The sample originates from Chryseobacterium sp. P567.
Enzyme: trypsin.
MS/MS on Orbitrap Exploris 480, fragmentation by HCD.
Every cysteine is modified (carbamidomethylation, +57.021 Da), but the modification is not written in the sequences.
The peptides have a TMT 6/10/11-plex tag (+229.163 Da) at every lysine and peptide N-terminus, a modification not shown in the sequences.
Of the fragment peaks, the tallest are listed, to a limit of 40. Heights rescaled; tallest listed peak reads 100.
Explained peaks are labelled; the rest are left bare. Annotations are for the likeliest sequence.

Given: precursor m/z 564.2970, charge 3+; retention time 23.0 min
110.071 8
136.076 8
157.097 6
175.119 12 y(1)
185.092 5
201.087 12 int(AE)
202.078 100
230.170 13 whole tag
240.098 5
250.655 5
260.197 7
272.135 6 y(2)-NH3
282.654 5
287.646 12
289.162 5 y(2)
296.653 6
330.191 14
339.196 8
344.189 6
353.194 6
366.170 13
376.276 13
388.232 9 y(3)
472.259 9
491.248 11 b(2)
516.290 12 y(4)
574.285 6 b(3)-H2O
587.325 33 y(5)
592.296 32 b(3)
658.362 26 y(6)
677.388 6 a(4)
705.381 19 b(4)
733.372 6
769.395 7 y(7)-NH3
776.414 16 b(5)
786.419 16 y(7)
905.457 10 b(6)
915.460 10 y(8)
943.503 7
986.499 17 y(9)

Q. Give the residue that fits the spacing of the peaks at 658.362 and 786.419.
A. The gap amounts to 128.057; the matching residue is glutamine (Q) at residue mass 128.059.

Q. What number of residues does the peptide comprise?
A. Residue count: 13.

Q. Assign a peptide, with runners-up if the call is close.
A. NM[Oxidation]TIAEQAAQVNR [confident, 99%]

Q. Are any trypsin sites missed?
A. No.

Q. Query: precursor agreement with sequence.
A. Theoretical m/z = 564.2963, thus error = +1.2 ppm.

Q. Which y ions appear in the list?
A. y1, y2, y3, y4, y5, y6, y7, y8 and y9.